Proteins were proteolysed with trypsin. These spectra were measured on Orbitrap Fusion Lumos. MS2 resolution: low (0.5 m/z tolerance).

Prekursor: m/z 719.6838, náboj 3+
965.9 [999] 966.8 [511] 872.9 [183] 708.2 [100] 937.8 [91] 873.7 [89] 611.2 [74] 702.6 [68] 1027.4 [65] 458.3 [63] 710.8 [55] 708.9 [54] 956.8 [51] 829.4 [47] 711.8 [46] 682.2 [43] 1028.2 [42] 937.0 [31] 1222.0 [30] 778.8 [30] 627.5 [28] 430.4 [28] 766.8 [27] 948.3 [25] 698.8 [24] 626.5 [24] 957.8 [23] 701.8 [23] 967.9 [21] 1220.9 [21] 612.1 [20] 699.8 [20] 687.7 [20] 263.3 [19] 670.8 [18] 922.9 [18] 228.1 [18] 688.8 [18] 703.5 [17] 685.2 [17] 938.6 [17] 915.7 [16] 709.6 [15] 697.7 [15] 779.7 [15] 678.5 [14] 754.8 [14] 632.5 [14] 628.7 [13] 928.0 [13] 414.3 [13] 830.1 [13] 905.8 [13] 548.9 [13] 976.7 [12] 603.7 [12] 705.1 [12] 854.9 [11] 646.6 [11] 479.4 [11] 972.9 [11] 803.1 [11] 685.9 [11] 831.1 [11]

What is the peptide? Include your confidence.
NLGESTTDDELKEVFGAFGK
Certainty: near certain

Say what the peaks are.
- 626.5: y6+
- 778.8: y14++
- 872.9: y16++
- 937.0: y17++
- 965.9: y18++

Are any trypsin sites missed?
The peptide has 1, after K12.

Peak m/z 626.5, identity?
Identity of m/z 626.5: y6+ - the last 6 residues (FGAFGK), charge 1+.